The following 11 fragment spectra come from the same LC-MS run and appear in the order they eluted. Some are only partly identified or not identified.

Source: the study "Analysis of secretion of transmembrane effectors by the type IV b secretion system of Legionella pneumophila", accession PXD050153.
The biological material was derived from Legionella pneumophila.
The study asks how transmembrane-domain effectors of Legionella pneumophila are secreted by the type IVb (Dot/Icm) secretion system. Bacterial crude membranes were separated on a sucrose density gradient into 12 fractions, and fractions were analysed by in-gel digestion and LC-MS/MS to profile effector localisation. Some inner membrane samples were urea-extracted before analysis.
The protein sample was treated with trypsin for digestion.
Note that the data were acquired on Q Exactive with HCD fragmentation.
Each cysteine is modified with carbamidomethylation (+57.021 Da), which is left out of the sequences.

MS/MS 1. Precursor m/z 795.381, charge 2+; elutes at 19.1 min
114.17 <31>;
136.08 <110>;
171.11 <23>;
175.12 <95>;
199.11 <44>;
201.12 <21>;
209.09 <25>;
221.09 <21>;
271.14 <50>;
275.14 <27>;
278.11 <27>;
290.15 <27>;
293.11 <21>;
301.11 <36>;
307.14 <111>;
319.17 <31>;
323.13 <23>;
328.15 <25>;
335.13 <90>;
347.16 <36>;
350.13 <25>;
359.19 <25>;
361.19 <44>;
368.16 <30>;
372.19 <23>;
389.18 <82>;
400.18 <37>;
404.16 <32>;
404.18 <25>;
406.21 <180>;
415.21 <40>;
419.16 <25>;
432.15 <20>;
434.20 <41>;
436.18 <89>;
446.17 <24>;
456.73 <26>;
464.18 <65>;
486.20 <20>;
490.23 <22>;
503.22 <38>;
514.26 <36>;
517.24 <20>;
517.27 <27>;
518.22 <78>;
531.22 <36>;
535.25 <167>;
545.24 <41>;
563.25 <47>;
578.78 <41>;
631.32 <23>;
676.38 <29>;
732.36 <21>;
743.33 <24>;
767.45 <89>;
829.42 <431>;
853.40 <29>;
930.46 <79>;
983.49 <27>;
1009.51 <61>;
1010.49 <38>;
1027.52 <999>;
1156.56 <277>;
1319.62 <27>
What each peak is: no ion series assigned
Hits: no confident match

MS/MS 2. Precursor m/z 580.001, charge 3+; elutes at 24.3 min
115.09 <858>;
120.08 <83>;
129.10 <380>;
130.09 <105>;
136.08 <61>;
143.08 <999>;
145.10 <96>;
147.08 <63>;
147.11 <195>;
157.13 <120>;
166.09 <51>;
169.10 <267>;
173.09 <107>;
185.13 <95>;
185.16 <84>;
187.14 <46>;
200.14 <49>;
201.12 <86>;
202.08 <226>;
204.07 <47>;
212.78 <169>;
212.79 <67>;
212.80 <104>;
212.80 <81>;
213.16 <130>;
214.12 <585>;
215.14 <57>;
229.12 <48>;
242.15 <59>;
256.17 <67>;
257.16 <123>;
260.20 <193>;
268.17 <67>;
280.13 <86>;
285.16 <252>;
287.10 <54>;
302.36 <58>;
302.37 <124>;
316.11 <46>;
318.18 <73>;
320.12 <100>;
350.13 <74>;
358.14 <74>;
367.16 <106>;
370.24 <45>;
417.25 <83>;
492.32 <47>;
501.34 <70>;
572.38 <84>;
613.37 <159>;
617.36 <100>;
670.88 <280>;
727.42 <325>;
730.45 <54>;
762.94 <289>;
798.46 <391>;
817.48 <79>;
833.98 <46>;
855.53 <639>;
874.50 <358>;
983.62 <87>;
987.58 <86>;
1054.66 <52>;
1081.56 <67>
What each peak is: 147.11 y1 +K, 260.20 y2 +L, 187.14 y3++ +I, 501.34 y5 +GA, 572.38 y6 +A, 855.53 y9 +PSV, 983.62 y10 +K, 492.32 y10++, 1054.66 y11 +A, 613.37 y13++ +NG, 670.88 y14++ +D, 727.42 y15++ +I, 762.94 y16++ +A, 798.46 y17++ +A, 833.98 y18++ +A, 143.08 b2 +AA, 214.12 b3 +A, 285.16 b4 +A, 129.10 y1-H2O, 130.09 y1-NH3, 115.09 a2, 257.16 a4, 157.13 int(AI-CO), 185.13 int(AI), 200.14 int(AK), 201.12 int(ID-CO), 229.12 int(ID), 242.15 int(GAI), 256.17 int(AAI), 287.10 int(DNG), 358.14 int(DNGA)
Hits: {"AAAAIDNGAKPSVAGAILK": "99%"}
Calculated monoisotopic mass: 1736.9785 Da

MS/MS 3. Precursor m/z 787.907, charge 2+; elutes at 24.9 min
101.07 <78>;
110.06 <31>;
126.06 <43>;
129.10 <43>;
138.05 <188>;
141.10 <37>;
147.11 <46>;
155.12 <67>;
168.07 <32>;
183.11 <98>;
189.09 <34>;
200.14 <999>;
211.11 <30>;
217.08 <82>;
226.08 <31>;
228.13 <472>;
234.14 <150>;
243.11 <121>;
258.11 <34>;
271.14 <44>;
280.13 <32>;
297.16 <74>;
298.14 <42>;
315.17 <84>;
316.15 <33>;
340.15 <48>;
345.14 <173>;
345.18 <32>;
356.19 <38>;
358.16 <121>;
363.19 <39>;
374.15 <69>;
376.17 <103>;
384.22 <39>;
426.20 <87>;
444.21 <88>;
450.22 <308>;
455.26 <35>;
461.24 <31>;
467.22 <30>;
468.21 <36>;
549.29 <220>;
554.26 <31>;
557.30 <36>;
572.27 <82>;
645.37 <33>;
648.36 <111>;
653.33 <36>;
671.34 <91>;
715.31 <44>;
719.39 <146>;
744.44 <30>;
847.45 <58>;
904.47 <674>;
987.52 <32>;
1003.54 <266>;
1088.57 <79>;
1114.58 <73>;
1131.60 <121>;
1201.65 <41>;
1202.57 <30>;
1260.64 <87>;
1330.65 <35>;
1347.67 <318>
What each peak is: 147.11 y1 +K, 234.14 y2 +S, 363.19 y3 +Q[+0.9840], 450.22 y4 +S, 549.29 y5 +V, 648.36 y6 +V, 719.39 y7 +A, 847.45 y8 +Q, 904.47 y9 +G, 1003.54 y10 +V, 1131.60 y11 +Q, 1260.64 y12 +E, 1347.67 y13 +S, 228.13 b2 +NI, 315.17 b3 +S, 444.21 b4 +E, 572.27 b5 +Q, 671.34 b6 +V, 129.10 y1-H2O, 345.18 y3-H2O, 1114.58 y11-NH3, 557.30 y11-H2O++, 1330.65 y13-NH3, 211.11 b2-NH3, 297.16 b3-H2O, 298.14 b3-NH3, 426.20 b4-H2O, 554.26 b5-H2O, 653.33 b6-H2O, 200.14 a2, 189.09 int(SE-CO), 217.08 int(SE), 258.11 int(EQ), 316.15 int(VSQ[+0.9840]), 345.14 int(SEQ), 356.19 int(VGQA), 101.07 imm. Q
Hits: {"NISEQVGQAVVSQ[+0.9840]SK": "99%"}
Calculated monoisotopic mass: 1573.7948 Da

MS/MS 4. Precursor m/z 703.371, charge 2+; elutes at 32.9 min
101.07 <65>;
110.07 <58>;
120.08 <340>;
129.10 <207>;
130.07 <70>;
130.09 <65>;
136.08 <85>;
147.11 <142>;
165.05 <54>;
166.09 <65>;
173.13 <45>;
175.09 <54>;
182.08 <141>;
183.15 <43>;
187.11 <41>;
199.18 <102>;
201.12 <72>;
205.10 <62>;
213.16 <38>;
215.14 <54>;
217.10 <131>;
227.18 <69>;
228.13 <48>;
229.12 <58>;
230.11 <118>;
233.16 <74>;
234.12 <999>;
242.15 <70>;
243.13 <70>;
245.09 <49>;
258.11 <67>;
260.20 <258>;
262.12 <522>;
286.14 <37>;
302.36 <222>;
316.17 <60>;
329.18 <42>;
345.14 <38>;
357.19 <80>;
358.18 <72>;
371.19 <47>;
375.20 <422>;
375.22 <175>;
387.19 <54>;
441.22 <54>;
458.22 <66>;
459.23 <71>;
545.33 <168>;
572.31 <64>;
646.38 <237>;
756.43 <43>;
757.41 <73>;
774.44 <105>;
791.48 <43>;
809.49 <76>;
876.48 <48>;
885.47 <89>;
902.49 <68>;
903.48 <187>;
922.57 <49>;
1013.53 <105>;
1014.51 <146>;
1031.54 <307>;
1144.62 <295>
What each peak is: 147.11 y1 +K, 260.20 y2 +L, 375.22 y3 +D, 545.33 y5 +GI, 646.38 y6 +T, 774.44 y7 +Q, 903.48 y8 +Q[+0.9840], 1031.54 y9 +Q, 1144.62 y10 +L, 262.12 b2 +NF, 375.20 b3 +L, 129.10 y1-H2O, 130.09 y1-NH3, 756.43 y7-H2O, 757.41 y7-NH3, 885.47 y8-H2O, 1013.53 y9-H2O, 1014.51 y9-NH3, 245.09 b2-NH3, 357.19 b3-H2O, 358.18 b3-NH3, 234.12 a2, 201.12 int(ID-CO), 229.12 int(ID), 230.11 int(QT), 242.15 int(LQ), 258.11 int(QQ[+0.9840]), 286.14 int(GID), 371.19 int(LQQ[+0.9840]), 387.19 int(TGID), 101.07 imm. Q, 120.08 imm. F
Hits: {"NFLQQ[+0.9840]QTGIDLK": "90%", "NFLQ[+0.9840]QQTGIDLK": "10%"}
Positional isomers that this scan does not fully resolve.
Calculated monoisotopic mass: 1404.7249 Da
Organism: Legionella pneumophila

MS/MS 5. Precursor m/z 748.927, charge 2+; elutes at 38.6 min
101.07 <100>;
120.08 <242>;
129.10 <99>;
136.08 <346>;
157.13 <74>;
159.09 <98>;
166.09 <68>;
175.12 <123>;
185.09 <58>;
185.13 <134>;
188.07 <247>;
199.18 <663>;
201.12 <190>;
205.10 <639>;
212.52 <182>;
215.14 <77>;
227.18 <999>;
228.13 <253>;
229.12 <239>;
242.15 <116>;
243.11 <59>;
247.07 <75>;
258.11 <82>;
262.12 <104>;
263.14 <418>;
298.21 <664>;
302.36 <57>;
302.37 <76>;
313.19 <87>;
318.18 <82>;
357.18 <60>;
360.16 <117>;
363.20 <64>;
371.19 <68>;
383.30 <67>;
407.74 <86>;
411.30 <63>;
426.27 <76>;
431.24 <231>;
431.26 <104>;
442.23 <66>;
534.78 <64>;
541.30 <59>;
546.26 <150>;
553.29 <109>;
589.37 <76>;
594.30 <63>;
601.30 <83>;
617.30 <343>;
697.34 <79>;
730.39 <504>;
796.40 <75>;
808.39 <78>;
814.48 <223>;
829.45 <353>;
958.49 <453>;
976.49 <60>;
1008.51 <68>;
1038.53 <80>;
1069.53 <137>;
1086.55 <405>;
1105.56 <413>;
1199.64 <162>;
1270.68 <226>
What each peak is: 175.12 y1 +R, 431.24 y3 +QQ, 546.26 y4 +N[+0.9840], 617.30 y5 +A, 730.39 y6 +I, 829.45 y7 +V, 958.49 y8 +E, 1086.55 y9 +Q, 1199.64 y10 +L, 1270.68 y11 +A, 227.18 b2 +IL, 298.21 b3 +A, 411.30 b4 +L, 1069.53 y9-NH3, 534.78 y9-H2O++, 199.18 a2, 383.30 a4, 157.13 int(LA-CO), 185.13 int(LA), 201.12 int(EV-CO), 229.12 int(EV), 242.15 int(LQ), 258.11 int(QE), 313.19 int(ALQ), 357.18 int(QEV), 371.19 int(LQE), 426.27 int(LALQ), 442.23 int(ALQE), 101.07 imm. Q
Hits: {"ILALQEVIAN[+0.9840]QQR": "90%", "ILALQEVIANQQ[+0.9840]R": "5%"}
Positional isomers that this scan does not fully resolve.
Calculated monoisotopic mass: 1495.8358 Da
Organism: Legionella pneumophila

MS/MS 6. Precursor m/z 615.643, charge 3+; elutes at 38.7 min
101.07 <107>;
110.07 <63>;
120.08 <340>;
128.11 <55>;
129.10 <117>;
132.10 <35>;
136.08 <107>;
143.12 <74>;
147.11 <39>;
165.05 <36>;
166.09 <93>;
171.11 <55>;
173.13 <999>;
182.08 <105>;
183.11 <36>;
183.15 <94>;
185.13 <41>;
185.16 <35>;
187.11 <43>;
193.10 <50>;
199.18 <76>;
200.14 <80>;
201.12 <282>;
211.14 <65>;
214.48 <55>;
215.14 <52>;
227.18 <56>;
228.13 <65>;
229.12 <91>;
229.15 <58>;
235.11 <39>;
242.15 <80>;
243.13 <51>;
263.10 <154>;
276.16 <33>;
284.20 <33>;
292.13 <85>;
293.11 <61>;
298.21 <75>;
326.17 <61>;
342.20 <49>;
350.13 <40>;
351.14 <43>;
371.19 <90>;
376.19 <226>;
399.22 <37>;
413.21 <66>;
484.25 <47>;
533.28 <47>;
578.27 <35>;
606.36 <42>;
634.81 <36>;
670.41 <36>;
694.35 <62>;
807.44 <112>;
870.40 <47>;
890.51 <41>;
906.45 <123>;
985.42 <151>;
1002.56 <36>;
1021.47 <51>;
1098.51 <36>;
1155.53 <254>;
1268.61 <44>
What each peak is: 147.11 y1 +K, 276.16 y2 +E, 413.21 y3 +H, 484.25 y4 +A, 870.40 y7 +EQE, 985.42 y8 +D, 1098.51 y9 +I, 1155.53 y10 +G, 578.27 y10++, 1268.61 y11 +I, 634.81 y11++, 201.12 b2 +TV, 129.10 y1-H2O, 183.11 b2-H2O, 173.13 a2, 143.12 int(IG-CO), 171.11 int(IG), 199.18 int(LI-CO), 227.18 int(LI), 229.12 int(DL), 235.11 int(FD-CO), 263.10 int(FD), 284.20 int(LIG), 342.20 int(DLI), 376.19 int(FDL), 399.22 int(DLIG), 101.07 imm. Q, 110.07 imm. H, 120.08 imm. F
Hits: {"TVFDLIGIDEQEAHEK via the M+1 peak": "99%"}
Calculated monoisotopic mass: 1842.9000 Da
Organism: Legionella pneumophila

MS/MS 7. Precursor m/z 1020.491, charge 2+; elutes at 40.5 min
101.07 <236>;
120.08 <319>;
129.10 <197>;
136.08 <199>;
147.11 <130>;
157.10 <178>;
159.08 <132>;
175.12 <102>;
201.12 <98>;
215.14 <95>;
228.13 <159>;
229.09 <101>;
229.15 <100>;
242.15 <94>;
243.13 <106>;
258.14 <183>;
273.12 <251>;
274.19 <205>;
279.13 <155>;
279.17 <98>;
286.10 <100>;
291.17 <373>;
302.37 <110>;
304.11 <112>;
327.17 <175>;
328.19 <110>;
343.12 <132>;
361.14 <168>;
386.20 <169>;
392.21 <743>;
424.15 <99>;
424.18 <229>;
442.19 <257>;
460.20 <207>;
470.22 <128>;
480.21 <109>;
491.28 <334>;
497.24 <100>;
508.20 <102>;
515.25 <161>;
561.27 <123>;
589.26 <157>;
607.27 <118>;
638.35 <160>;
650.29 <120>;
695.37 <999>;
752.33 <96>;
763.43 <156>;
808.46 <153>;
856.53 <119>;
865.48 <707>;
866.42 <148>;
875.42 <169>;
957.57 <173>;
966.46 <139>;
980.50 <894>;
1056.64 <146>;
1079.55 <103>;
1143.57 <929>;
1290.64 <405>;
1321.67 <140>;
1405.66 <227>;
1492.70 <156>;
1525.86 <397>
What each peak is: 175.12 y1 +R, 274.19 y2 +V, 966.46 y8, 1079.55 y9 +I, 1321.67 y11 +EI, 101.07 imm. Q, 120.08 imm. F, 136.08 imm. Y
Hits: {"PGYCQIEIINQSFTDVR": "50%"}

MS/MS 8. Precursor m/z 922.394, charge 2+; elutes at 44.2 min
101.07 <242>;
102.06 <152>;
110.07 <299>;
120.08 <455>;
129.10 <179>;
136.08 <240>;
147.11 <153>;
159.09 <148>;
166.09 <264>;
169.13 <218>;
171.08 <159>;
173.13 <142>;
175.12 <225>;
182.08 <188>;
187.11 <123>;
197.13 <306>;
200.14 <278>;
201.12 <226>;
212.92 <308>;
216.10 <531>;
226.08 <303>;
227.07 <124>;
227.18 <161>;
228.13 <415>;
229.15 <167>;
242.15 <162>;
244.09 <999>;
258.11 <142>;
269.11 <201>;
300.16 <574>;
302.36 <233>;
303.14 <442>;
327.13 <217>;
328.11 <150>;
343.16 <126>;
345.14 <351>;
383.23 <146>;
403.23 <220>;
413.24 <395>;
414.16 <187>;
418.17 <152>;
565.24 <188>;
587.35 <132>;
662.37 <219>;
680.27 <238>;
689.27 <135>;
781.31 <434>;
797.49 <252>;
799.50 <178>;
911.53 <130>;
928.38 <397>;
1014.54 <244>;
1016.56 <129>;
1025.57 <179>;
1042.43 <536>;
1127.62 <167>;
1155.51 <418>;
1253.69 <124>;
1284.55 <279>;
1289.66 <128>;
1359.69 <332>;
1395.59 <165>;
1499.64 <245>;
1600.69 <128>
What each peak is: 166.09 y1 +F, 303.14 y2 +H, 418.17 y3 +D, 565.24 y4 +F, 680.27 y5 +D, 781.31 y6 +T, 928.38 y7 +F, 1042.43 y8 +N, 1155.51 y9 +L, 1284.55 y10 +E, 1499.64 y12 +SQ, 1600.69 y13 +T, 244.09 b2 +NE, 345.14 b3 +T, 689.27 b6 +SQE, 1395.59 y11-NH3, 226.08 b2-H2O, 227.07 b2-NH3, 327.13 b3-H2O, 328.11 b3-NH3, 414.16 b4-H2O, 216.10 a2, 200.14 int(LN-CO), 228.13 int(LN), 258.11 int(QE), 101.07 imm. Q, 102.06 imm. E, 110.07 imm. H, 120.08 imm. F
Hits: {"NETSQELNFTDFDHF": "99%"}
Calculated monoisotopic mass: 1842.7697 Da

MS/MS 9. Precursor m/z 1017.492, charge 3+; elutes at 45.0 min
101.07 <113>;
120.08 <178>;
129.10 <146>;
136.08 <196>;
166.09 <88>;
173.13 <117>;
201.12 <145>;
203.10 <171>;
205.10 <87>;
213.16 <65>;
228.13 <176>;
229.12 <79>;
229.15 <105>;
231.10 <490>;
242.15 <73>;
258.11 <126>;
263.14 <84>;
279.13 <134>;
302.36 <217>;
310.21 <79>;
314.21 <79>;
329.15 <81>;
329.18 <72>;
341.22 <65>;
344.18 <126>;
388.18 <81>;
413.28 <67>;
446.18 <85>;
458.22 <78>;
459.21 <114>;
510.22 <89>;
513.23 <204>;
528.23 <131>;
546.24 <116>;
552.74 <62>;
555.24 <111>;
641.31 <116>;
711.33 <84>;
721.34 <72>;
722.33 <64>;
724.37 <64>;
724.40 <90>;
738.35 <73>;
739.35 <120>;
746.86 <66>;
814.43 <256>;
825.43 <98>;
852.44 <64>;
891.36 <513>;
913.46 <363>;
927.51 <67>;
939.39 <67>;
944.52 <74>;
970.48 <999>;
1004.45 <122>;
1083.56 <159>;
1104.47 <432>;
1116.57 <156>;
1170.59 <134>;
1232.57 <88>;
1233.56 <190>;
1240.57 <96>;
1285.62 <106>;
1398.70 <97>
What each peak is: 944.52 y8, 1240.57 y22++, 201.12 b2 +SL, 329.18 b3 +Q, 458.22 b4 +E, 641.31 b6-NH3, 173.13 a2, 101.07 imm. Q, 120.08 imm. F
Hits: {"SLQELSEM[+15.9949]DINATSFAEHSPLPDFVTR": "55%"}

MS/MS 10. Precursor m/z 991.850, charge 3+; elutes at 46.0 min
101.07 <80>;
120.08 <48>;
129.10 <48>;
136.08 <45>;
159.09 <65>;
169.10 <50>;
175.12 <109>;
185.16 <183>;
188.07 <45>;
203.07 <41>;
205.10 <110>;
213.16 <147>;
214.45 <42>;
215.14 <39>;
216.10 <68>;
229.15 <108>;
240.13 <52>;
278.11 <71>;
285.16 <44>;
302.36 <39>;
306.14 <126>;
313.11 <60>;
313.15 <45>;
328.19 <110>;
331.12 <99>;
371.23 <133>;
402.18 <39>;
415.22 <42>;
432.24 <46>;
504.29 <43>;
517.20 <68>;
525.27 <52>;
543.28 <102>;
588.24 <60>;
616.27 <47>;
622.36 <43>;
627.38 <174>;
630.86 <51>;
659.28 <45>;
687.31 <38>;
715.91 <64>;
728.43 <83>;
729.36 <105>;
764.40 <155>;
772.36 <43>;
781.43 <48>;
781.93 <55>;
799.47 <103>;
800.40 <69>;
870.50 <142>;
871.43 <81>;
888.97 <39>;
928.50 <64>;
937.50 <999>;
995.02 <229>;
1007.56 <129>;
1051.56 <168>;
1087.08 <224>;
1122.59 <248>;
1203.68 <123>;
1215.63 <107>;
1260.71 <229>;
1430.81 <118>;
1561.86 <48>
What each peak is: 175.12 y1 +R, 627.38 y5, 728.43 y6 +T, 799.47 y7 +A, 870.50 y8 +A, 1007.56 y9 +H, 504.29 y9++, 1203.68 y11 +PV, 1260.71 y12 +G, 630.86 y12++, 1430.81 y14 +GL, 715.91 y14++, 1561.86 y15 +M, 781.43 y15++, 888.97 y17++ +SQ, 937.50 y18++ +P, 995.02 y19++ +D, 1051.56 y20++ +L, 1087.08 y21++ +A, 1122.59 y22++ +A, 1215.63 y23++ +W, 213.16 b2 +IV, 328.19 b3 +D, 415.22 b4 +S, 543.28 b5 +Q, 729.36 b6 +W, 800.40 b7 +A, 871.43 b8 +A, 928.50 y18-H2O++, 525.27 b5-H2O, 185.16 a2, 203.07 int(DS), 216.10 int(SQ), 313.11 int(DSQ-H2O), 313.15 int(PSQ), 331.12 int(DSQ), 402.18 int(SQW), 517.20 int(DSQW), 101.07 imm. Q, 159.09 imm. W, 781.93 y15++ iso1
Hits: {"IVDSQWAALDPSQMGLGPVHAATPILER via the M+1 peak": "99%"}
Calculated monoisotopic mass: 2971.5226 Da

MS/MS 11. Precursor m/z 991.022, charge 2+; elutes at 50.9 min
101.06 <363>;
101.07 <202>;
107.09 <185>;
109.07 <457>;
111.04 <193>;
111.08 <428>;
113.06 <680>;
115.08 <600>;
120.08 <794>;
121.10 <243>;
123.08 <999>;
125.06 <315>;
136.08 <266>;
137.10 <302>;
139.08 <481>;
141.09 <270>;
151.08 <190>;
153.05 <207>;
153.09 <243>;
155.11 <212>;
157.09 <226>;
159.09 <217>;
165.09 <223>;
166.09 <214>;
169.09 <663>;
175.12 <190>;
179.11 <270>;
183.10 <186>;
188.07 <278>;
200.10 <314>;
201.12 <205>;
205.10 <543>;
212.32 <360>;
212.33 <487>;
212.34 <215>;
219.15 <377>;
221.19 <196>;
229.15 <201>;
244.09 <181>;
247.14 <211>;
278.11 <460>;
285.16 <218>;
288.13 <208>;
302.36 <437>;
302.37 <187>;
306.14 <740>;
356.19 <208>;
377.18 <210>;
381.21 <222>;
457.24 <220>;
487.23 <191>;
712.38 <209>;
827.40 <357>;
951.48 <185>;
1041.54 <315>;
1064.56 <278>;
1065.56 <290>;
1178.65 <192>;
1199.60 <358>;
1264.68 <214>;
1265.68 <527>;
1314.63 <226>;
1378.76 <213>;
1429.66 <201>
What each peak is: 381.21 y3 +FSK, 951.48 y8, 1064.56 y9 +I, 1264.68 y11 +SI, 101.07 imm. Q, 120.08 imm. F, 1065.56 y9 iso1, 1265.68 y11 iso1
Hits: {"SSAQDLLSIINDILDFSK via the M+2 peak": "50%"}